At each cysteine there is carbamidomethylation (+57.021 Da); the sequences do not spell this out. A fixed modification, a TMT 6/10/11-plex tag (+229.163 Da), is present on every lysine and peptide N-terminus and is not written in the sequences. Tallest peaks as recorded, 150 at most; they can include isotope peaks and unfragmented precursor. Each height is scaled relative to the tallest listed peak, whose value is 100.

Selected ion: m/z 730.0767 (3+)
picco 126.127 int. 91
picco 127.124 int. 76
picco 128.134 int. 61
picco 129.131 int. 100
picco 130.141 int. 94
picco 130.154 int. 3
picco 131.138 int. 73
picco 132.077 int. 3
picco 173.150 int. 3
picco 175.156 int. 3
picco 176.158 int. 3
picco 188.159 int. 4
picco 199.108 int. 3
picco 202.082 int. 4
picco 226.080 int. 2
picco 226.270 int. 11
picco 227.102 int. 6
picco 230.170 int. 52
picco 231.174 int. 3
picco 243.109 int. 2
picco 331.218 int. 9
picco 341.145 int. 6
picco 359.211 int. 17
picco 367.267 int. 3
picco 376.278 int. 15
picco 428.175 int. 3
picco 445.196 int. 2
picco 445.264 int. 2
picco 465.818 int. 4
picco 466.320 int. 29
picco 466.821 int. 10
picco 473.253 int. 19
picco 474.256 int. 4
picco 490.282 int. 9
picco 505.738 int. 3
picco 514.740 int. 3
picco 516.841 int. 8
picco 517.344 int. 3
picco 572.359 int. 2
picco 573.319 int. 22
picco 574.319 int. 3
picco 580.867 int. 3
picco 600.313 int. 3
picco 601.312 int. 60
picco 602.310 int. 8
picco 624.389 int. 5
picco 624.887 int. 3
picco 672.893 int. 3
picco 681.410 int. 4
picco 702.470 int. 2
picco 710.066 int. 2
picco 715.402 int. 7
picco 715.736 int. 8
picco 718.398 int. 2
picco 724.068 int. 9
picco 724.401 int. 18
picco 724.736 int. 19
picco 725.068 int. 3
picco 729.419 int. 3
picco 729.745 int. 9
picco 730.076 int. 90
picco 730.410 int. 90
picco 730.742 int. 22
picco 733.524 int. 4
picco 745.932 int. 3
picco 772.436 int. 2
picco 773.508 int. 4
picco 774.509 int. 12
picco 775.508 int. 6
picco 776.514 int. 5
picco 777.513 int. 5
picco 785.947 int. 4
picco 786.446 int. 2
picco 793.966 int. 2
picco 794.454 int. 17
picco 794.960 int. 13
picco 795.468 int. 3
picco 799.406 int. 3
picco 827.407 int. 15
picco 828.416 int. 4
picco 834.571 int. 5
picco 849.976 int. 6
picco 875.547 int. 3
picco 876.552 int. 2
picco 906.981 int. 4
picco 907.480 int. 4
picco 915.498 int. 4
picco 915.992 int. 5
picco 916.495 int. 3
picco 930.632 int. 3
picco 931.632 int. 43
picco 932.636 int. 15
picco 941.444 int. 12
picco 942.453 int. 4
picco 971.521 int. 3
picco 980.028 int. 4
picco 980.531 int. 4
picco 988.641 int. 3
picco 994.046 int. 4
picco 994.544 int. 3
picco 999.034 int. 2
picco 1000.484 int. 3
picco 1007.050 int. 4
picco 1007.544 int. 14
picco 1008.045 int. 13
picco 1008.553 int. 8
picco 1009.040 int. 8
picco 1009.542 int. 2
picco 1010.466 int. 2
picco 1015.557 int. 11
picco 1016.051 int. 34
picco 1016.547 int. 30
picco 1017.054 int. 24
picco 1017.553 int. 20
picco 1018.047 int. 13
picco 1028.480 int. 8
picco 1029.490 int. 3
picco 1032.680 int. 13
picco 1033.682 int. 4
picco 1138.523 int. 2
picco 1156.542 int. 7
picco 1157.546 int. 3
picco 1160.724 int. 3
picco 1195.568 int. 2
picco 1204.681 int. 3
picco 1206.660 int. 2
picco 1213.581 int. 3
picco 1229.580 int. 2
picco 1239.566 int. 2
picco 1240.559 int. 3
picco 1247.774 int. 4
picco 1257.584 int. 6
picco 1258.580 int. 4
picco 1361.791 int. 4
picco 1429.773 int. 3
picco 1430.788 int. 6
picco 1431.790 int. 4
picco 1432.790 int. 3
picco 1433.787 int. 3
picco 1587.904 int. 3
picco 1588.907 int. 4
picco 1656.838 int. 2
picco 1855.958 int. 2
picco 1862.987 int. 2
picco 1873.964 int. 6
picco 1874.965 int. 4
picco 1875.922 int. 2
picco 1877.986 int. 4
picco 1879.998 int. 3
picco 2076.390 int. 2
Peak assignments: 129.131 is reporter ion | 130.141 is reporter ion | 126.127 is reporter ion | 730.076 is prec+++ | 730.410 is prec+++ iso1 | 127.124 is reporter ion | 131.138 is reporter ion | 128.134 is reporter ion | 601.312 is b3 | 230.170 is cleaved tag | 931.632 is y4 | 466.320 is y4++ | 730.742 is prec+++ iso2 | 573.319 is a3 | 473.253 is b2 | 724.736 is prec-NH3+++ iso1 | 724.401 is prec-NH3+++ | 359.211 is b1 | 794.454 is y10++ | 376.278 is y1 | 932.636 is y4 iso1 | 827.407 is b5 | 794.960 is y10++ iso1 | 1032.680 is y5 | 941.444 is b6 | 466.821 is y4++ iso1 | 724.068 is prec-H2O+++ | 331.218 is a1 | 516.841 is y5++ | 602.310 is b3 iso1 | 1028.480 is b7 | 1156.542 is b8 | 341.145 is int(PEN) | 227.102 is int(PE) | 849.976 is y11-NH3++ | 1257.584 is b9 | 624.389 is y7++ | 834.571 is y3 | 915.992 is y12++ iso1 | 906.981 is b12++ | 733.524 is y2 | 1588.907 is y10 iso1 | 1361.791 is y8 | 942.453 is b6 iso1 | 907.480 is b12++ iso1 | 681.410 is y8++ | 1033.682 is y5 iso1 | 1258.580 is b9 iso1 | 202.082 is int(NS) | 785.947 is y10-NH3++ | 828.416 is b5 iso1 | 474.256 is b2 iso1 | 1247.774 is y7 | 915.498 is y12++ | 428.175 is int(PENS) | 574.319 is a3 iso1 | 231.174 is cleaved tag iso1 | 799.406 is a5 | 1587.904 is y10 | 1029.490 is b7 iso1 | 1240.559 is b9-NH3 | 1160.724 is y6 | 725.068 is prec-NH3+++ iso2 | 517.344 is y5++ iso1 | 745.932 is y9++ | 367.267 is y2++ | 199.108 is int(TP) | 1157.546 is b8 iso1 | 580.867 is y6++ | 916.495 is y12++ iso2 | 624.887 is y7++ iso1 | 795.468 is y10++ iso2 | 1000.484 is a7 | 672.893 is y8-NH3++ | 1138.523 is b8-H2O | 445.264 is a2 | 243.109 is int(NQ) | 572.359 is y6-NH3++ | 1239.566 is b9-H2O | 1010.466 is b7-H2O | 786.446 is y10-NH3++ iso1
Rank 1: ENQPENSQTPTKK [very strong, 99%]
Modified residues: only the fixed ones
Chemical formula: C85[13C]12H161N22[15N]3O31
Calculated mass: 2187.2104 Da
Error: -1.0 ppm
Species: Homo sapiens
Order taken from the database: none

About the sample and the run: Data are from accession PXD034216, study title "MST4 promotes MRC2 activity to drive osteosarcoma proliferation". The specimen is from Homo sapiens. Sample details: strain: SaOS-2; material: osteosarcoma cells; tmt mix: MST4 overexpression and empty vector control, three replicates each. Peptides were generated by digestion with trypsin. Instrument: Orbitrap Fusion (fragmentation by HCD).